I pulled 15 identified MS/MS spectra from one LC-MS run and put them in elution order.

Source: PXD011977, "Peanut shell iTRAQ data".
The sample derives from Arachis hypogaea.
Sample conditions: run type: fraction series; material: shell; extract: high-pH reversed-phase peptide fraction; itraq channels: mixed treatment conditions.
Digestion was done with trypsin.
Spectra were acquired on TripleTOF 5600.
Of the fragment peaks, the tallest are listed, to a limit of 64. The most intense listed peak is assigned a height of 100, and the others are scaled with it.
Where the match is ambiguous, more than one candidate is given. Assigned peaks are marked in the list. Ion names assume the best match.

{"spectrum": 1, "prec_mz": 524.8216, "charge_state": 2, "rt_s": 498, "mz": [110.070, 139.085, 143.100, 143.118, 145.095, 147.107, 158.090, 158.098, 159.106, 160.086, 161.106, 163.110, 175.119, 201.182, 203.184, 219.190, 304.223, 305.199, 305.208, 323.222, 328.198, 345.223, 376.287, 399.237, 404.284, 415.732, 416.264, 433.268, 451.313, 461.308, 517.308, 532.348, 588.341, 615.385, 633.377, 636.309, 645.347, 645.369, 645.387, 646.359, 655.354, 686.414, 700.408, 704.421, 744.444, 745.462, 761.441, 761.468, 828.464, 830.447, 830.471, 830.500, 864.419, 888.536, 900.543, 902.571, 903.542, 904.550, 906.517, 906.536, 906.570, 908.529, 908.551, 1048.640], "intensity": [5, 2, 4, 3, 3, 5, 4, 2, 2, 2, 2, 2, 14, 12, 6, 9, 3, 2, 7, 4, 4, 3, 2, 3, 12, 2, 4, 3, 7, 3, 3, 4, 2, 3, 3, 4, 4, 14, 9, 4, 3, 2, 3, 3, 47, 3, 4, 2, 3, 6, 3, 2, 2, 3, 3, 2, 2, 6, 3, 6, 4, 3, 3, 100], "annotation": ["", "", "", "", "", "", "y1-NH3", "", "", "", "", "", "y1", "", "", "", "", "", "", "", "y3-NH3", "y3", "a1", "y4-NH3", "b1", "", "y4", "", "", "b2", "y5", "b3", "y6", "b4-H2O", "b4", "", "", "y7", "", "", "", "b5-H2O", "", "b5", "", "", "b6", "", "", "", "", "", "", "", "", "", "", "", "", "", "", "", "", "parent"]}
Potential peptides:
* (itraq8)-VGATAGLR | 0.99
Theoretical neutral mass: 1047.6343 Da; Precursor error: -5.4 ppm; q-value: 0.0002

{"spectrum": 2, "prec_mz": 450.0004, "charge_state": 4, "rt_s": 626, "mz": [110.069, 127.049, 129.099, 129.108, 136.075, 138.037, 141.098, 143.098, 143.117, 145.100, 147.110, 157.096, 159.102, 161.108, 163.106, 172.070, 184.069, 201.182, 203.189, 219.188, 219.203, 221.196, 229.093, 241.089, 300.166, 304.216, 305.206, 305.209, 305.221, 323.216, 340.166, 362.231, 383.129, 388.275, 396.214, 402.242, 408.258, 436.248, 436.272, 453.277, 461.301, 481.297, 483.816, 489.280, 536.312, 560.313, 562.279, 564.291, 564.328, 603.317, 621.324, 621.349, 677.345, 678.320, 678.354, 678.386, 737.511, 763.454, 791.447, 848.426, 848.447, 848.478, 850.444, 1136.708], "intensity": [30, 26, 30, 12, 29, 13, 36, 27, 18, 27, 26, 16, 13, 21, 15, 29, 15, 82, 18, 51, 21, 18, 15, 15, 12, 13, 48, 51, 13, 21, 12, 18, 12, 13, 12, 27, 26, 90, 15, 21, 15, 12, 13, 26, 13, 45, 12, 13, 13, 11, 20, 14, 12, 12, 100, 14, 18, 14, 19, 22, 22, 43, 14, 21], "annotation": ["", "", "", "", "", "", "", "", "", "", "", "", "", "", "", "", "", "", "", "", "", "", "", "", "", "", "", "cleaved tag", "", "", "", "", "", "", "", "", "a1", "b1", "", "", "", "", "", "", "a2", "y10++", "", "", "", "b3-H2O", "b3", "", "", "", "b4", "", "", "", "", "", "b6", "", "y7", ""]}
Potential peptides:
* (itraq8)-MQGGLGVGGGGGNK(itraq8) | 0.90
Theoretical neutral mass: 1795.9824 Da; Precursor error: -5.5 ppm; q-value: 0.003

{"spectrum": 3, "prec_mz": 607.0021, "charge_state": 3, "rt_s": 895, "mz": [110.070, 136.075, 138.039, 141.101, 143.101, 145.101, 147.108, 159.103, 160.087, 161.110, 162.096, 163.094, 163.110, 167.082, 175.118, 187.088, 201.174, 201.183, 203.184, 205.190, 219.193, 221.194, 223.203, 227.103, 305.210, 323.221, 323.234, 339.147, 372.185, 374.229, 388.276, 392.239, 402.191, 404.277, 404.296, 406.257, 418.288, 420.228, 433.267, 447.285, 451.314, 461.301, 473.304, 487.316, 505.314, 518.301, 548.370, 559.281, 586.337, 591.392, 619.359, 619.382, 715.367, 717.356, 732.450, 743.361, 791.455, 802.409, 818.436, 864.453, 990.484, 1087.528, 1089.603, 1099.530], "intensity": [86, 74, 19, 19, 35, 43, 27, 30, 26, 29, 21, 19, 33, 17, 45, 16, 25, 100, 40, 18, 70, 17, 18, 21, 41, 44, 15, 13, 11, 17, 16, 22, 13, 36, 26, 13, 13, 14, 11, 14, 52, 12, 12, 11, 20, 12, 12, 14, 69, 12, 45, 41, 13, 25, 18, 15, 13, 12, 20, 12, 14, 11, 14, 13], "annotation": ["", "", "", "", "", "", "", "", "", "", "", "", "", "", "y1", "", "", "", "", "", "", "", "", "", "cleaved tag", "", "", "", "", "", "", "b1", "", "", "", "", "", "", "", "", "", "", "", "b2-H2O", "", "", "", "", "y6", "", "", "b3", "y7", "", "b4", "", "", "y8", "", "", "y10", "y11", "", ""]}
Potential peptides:
* (itraq8)-SLNIPSTSEPGGVTR | 0.99
Theoretical neutral mass: 1817.9790 Da; Precursor error: +3.0 ppm; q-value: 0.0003

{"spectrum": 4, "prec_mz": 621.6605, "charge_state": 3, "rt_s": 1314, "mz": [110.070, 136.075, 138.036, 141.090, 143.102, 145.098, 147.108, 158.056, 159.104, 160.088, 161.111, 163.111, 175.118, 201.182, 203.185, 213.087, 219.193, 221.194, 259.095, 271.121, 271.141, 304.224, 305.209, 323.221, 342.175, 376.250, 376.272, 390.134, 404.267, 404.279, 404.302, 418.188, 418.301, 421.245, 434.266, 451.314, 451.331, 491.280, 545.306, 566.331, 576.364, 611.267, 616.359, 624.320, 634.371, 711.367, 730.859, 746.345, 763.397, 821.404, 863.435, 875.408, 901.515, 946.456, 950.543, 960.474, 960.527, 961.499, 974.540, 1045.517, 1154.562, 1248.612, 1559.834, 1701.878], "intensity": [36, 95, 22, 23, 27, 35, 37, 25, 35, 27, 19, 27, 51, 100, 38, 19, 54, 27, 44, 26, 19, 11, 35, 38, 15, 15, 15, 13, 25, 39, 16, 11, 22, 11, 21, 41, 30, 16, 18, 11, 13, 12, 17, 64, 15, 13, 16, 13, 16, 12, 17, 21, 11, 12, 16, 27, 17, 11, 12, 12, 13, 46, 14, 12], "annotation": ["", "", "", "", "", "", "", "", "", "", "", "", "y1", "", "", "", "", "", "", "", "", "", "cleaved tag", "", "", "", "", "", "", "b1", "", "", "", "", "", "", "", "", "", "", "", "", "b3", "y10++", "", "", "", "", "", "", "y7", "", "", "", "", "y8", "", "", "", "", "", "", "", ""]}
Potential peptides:
* (itraq8)-VPDMRPTMEEVVR | 0.90
Theoretical neutral mass: 1861.9697 Da; Precursor error: -5.4 ppm; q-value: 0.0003

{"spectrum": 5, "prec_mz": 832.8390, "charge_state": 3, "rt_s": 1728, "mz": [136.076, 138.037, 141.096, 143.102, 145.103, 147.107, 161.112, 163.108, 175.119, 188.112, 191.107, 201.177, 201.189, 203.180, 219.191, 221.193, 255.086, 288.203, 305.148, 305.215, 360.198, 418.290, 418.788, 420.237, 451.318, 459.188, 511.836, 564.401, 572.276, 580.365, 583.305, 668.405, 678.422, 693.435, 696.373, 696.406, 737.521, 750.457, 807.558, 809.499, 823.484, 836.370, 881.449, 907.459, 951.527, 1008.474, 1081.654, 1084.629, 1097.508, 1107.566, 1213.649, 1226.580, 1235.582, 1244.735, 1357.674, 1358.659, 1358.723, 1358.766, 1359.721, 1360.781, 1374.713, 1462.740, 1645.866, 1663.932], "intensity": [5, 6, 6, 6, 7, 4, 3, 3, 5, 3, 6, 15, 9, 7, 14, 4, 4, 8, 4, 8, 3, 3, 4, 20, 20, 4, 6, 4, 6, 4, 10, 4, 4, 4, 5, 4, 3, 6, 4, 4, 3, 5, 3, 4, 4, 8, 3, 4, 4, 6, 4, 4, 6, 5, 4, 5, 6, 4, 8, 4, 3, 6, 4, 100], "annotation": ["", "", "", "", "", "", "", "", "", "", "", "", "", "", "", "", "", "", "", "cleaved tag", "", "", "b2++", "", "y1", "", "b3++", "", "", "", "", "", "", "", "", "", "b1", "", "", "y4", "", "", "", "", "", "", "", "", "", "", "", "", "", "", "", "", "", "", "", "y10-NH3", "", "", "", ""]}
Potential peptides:
* (itraq8)-K(itraq8)VWPIGPTSLMVQK(itraq8) | 0.90
Theoretical neutral mass: 2495.5066 Da; Precursor error: -4.6 ppm; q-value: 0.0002

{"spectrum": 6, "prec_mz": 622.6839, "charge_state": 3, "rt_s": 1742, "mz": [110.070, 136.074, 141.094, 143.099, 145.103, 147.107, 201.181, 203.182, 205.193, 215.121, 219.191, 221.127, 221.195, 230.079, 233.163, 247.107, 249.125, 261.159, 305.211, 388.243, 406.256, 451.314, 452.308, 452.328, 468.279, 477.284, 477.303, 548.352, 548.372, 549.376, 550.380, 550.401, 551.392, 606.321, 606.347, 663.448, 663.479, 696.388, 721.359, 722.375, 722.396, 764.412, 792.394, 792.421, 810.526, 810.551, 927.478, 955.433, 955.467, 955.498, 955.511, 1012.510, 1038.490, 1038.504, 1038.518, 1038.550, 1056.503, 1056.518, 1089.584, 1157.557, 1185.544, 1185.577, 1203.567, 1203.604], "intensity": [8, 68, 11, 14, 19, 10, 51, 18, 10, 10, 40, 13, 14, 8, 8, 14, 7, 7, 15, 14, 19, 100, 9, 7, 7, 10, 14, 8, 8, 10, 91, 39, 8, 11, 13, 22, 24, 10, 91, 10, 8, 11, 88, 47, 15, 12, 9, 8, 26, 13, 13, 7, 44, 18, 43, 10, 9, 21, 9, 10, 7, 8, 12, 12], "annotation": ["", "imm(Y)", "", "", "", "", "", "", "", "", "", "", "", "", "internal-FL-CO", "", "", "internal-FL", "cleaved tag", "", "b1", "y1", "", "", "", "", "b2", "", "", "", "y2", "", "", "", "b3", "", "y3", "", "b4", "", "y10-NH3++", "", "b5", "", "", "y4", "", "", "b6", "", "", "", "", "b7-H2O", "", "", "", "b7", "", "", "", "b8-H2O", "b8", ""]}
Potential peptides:
* (itraq8)-TAEDAYTFLVK(itraq8) | 0.99
Theoretical neutral mass: 1865.0396 Da; Precursor error: -5.2 ppm; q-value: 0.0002

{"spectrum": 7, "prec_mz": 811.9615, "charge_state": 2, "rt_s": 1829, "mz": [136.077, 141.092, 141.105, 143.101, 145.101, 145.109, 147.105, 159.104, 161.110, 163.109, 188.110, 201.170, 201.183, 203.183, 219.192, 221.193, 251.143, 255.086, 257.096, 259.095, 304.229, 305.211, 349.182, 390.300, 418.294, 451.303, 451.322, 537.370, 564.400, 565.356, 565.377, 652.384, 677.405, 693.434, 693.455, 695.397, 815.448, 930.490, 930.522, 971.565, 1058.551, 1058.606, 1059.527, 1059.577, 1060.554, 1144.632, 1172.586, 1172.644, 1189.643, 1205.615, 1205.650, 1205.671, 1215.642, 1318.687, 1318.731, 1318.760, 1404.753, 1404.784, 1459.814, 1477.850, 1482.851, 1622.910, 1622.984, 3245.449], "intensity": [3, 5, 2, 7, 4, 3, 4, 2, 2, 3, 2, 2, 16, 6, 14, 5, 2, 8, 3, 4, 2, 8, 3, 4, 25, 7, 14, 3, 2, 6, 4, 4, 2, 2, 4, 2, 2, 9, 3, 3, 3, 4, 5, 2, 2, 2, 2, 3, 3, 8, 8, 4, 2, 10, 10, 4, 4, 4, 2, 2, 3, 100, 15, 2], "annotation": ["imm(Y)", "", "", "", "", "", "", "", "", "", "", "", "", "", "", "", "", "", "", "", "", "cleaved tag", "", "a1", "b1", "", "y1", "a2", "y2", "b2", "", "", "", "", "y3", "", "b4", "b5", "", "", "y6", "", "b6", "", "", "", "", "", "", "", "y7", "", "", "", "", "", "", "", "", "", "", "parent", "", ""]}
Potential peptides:
* (itraq8)-IFSYDELK(itraq8) | 0.99
Theoretical neutral mass: 1621.9177 Da; Precursor error: -5.7 ppm; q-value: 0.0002

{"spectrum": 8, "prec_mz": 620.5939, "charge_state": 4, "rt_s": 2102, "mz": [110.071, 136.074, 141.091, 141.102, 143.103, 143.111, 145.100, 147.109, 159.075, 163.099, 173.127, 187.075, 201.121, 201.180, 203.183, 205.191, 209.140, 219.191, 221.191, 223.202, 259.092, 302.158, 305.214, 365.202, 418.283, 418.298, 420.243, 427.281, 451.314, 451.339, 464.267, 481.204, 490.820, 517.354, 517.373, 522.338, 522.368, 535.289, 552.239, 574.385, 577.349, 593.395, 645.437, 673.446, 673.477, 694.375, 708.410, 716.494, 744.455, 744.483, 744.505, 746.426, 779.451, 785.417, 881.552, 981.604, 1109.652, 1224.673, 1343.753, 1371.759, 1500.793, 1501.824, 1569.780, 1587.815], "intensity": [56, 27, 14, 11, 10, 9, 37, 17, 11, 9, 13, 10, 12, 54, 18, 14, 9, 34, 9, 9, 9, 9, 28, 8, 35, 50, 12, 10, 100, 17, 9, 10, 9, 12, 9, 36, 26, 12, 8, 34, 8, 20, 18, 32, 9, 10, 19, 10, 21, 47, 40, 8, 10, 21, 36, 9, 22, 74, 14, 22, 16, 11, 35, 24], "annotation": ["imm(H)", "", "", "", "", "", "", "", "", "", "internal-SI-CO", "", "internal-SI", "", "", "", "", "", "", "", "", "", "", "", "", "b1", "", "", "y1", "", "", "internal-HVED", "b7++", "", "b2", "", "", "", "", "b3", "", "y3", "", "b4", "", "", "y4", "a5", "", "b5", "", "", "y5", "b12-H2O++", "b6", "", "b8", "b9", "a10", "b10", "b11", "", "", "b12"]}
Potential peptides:
* (itraq8)-IVGVAHVEDFESIADAAK(itraq8) | 0.99
Theoretical neutral mass: 2478.3580 Da; Precursor error: -4.6 ppm; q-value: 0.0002

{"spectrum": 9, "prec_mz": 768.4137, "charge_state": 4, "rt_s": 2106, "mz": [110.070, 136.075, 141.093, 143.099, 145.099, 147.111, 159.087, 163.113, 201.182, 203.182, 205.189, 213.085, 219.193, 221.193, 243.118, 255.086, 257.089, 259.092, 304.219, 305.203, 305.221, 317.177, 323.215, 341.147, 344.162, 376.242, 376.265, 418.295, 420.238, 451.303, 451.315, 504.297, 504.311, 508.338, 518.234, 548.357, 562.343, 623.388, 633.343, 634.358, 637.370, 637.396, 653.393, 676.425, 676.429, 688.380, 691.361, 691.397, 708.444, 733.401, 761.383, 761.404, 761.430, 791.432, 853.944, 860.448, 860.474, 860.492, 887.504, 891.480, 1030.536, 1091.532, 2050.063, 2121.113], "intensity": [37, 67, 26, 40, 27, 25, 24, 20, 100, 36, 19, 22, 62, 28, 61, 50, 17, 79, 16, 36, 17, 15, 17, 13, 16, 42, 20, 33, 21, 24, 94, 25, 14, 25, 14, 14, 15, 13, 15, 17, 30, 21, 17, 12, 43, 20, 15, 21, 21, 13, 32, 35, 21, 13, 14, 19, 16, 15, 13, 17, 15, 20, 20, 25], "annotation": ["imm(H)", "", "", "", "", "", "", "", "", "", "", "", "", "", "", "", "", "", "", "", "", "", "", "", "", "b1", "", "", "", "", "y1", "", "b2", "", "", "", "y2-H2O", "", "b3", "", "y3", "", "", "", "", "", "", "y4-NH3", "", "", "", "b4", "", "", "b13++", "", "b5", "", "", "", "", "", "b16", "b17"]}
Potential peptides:
* (itraq8)-AQEQVVAGTMHHLTIEAIEAGEK(itraq8) | 0.90
Theoretical neutral mass: 3069.6378 Da; Precursor error: -4.0 ppm; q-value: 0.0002

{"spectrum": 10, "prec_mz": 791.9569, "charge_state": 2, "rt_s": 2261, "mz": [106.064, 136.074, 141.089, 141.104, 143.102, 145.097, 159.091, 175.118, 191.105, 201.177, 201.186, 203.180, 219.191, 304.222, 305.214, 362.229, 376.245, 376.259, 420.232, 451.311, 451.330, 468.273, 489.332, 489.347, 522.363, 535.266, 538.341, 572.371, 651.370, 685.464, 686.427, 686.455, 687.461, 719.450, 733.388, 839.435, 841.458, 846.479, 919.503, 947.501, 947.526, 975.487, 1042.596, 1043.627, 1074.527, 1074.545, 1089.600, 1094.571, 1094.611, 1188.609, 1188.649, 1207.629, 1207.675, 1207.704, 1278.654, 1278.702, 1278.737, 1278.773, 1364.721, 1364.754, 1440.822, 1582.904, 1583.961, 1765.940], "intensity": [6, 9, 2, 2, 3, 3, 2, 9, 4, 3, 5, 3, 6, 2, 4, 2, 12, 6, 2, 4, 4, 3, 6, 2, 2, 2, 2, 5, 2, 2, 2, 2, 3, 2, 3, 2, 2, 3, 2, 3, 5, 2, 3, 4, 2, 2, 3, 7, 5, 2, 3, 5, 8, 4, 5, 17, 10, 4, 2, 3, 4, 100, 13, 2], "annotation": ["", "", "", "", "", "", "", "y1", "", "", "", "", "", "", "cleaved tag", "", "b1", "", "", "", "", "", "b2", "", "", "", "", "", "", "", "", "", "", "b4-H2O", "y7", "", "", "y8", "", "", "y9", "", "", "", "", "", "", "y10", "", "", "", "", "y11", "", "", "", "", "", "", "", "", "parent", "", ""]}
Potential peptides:
* (itraq8)-ALFTIVVSGTDR | 0.90
Theoretical neutral mass: 1581.9033 Da; Precursor error: -2.6 ppm; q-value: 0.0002

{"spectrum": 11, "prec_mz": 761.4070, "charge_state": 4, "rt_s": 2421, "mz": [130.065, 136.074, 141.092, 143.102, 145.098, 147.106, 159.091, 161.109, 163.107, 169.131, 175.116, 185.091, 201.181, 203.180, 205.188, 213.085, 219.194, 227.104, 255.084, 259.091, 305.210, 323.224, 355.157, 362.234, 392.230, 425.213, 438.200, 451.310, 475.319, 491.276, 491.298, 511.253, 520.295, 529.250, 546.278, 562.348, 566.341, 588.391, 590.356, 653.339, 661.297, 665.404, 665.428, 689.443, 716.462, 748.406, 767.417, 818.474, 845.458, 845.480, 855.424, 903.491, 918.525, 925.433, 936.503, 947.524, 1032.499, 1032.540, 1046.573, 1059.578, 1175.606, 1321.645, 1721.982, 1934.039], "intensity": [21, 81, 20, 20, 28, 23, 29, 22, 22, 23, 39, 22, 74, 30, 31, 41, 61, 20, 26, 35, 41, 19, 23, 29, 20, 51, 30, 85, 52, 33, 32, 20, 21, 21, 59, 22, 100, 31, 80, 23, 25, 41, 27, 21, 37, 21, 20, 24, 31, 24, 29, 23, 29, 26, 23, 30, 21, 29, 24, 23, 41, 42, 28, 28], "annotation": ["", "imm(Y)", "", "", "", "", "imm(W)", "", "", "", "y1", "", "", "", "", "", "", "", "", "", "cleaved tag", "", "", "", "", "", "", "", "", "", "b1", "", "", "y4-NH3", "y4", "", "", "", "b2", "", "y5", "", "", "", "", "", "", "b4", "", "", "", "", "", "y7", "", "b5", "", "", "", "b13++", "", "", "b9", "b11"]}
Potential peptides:
* (itraq8)-WVVEEINK(itraq8)DPDLAYTDQWGR | 0.90
Theoretical neutral mass: 3041.5708 Da; Precursor error: +9.2 ppm; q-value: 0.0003; Organism: Arachis hypogaea

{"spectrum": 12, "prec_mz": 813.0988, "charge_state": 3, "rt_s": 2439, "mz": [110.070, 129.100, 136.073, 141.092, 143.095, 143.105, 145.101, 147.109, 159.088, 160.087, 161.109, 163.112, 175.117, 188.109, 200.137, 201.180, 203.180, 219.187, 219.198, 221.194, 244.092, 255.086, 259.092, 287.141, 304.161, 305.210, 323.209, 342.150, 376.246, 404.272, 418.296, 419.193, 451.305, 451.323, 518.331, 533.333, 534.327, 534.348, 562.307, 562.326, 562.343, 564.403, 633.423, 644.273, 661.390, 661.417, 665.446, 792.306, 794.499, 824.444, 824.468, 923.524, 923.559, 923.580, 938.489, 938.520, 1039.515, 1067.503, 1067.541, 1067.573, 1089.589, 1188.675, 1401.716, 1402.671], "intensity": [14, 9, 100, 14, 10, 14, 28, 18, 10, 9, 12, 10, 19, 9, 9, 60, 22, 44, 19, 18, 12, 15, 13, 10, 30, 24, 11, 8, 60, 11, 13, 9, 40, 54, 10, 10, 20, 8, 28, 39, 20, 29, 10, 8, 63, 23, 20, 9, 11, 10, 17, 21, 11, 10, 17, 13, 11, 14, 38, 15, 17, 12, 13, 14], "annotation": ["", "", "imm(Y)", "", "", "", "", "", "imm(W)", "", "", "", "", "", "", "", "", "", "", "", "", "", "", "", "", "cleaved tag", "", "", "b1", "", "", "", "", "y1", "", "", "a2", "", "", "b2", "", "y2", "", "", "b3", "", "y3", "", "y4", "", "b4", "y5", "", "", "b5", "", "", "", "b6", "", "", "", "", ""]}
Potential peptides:
* (itraq8)-AWVYNEYGNIEETLK(itraq8) | 0.99
Theoretical neutral mass: 2436.2786 Da; Precursor error: -1.7 ppm; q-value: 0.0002

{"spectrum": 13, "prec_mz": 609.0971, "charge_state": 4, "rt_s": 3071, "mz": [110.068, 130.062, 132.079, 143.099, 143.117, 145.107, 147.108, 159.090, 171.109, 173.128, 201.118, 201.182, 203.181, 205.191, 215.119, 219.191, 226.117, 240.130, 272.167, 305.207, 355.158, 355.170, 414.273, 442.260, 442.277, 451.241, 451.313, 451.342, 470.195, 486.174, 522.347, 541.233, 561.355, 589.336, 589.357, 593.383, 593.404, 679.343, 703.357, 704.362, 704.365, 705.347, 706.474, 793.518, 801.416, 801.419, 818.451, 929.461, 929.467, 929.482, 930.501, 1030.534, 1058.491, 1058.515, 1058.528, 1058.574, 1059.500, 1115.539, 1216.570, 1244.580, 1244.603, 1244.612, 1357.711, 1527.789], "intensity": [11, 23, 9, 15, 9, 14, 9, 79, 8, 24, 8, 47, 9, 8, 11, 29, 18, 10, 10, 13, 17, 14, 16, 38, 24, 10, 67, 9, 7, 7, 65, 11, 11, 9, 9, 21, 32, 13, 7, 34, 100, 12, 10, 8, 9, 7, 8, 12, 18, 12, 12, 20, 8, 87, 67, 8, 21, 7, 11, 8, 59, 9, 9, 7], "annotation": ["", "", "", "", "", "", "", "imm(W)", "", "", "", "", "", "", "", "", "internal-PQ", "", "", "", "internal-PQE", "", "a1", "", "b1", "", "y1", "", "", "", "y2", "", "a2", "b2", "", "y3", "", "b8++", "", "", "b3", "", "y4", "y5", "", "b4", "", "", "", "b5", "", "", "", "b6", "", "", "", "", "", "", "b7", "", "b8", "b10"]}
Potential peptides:
* (itraq8)-HFDPQEWILGLSLAAK(itraq8) | 0.99
Theoretical neutral mass: 2432.3677 Da; Precursor error: -3.5 ppm; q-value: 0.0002; Organism: Arachis hypogaea

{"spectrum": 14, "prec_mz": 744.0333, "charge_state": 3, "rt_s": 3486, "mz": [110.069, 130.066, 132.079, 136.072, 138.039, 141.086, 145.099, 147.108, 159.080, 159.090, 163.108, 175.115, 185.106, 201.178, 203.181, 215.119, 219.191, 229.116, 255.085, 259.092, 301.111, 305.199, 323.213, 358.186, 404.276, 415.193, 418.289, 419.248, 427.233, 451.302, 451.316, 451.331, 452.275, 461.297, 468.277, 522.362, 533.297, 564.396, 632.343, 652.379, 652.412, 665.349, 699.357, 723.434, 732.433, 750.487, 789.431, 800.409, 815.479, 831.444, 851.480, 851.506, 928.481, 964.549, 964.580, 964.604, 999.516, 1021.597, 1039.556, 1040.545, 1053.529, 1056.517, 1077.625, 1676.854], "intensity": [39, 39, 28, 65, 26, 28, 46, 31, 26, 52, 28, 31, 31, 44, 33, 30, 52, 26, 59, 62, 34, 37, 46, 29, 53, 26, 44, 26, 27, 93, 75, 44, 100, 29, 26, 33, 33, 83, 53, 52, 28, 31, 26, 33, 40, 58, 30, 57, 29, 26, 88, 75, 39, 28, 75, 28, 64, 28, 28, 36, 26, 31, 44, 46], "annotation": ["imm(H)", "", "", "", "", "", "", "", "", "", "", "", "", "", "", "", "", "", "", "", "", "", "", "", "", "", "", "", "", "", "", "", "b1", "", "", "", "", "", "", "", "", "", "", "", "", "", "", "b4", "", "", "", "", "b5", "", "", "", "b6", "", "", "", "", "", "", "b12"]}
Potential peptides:
* (itraq8)-FFSNQALQAIDHVMMSS | 0.90
Theoretical neutral mass: 2229.0865 Da; Precursor error: -3.8 ppm; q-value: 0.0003

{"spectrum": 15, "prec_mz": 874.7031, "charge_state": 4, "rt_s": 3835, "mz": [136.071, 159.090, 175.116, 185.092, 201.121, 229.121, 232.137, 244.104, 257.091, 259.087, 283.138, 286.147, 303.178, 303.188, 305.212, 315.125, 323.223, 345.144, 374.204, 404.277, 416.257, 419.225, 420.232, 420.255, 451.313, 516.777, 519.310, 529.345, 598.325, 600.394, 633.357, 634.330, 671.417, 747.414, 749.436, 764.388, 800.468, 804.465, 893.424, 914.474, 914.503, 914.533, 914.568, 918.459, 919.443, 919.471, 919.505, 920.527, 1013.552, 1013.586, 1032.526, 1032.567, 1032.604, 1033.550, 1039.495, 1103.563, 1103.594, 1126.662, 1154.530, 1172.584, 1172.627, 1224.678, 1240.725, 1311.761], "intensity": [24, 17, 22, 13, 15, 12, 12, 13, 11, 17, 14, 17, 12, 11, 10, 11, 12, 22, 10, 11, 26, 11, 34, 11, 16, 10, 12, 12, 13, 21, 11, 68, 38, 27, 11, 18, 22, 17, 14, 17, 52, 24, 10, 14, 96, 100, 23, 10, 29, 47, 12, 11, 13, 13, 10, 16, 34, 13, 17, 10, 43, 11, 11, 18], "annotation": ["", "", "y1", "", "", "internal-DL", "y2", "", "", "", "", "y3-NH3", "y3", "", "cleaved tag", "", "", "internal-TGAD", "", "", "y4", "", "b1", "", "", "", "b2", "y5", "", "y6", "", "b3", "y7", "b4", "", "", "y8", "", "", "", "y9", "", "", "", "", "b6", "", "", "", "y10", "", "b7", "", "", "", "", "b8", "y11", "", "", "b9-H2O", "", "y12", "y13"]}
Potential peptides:
* (itraq8)-DVDLGDIASMTTGFTGADLANLVNEAALLAGR | 0.99
Theoretical neutral mass: 3494.7870 Da; Precursor error: -1.0 ppm; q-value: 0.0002